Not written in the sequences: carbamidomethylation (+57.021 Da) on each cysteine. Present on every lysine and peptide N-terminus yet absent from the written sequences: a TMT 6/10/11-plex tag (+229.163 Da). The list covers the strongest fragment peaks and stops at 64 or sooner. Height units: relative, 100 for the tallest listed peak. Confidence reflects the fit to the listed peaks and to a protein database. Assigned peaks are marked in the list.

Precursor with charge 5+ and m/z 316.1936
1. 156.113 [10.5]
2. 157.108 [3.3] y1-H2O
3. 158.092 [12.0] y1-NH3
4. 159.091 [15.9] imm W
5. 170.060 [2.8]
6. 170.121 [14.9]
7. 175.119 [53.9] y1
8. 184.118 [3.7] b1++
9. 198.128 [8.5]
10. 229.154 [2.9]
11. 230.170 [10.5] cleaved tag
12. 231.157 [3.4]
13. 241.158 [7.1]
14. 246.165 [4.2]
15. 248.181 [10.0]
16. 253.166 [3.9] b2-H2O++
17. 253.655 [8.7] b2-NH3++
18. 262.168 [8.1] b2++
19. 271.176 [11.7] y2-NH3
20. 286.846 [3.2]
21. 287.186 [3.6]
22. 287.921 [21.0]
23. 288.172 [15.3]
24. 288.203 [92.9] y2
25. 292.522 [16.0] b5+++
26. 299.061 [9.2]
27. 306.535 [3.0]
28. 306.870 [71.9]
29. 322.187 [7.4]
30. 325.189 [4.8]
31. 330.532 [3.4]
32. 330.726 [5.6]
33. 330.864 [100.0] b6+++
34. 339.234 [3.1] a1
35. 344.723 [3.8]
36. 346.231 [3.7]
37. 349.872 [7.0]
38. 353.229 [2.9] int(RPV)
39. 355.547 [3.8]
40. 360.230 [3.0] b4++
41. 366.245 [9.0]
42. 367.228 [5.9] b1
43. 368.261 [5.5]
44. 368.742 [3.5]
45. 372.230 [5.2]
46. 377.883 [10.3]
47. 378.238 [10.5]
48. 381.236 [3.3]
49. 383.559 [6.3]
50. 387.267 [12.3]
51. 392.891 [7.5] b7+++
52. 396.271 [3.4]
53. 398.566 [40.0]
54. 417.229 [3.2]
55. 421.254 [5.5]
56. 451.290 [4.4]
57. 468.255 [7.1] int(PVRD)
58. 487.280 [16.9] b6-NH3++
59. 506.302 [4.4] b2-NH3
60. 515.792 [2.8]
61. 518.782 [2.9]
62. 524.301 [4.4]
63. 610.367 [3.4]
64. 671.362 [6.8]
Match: HRPVRDWILR
Match probability: 0.99
Mods: only the fixed ones
Elemental formula: C69[13C]4H118N23[15N]O15
Error: +0.2 ppm
Share of listed intensity explained: 51%
Bond coverage: 8 of 9
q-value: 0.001
Residues whose order the peaks leave open: P3-V4

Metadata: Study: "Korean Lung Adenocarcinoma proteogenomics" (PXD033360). Sample from Homo sapiens. The sample: material: lung tissue; clinical group: never-smoker lung adenocarcinoma without EGFR or ALK alteration; extract: tryptic peptides, high-pH reversed-phase fraction, global proteome; fraction: 8. The digestion used trypsin. Acquisition: HCD on Q Exactive.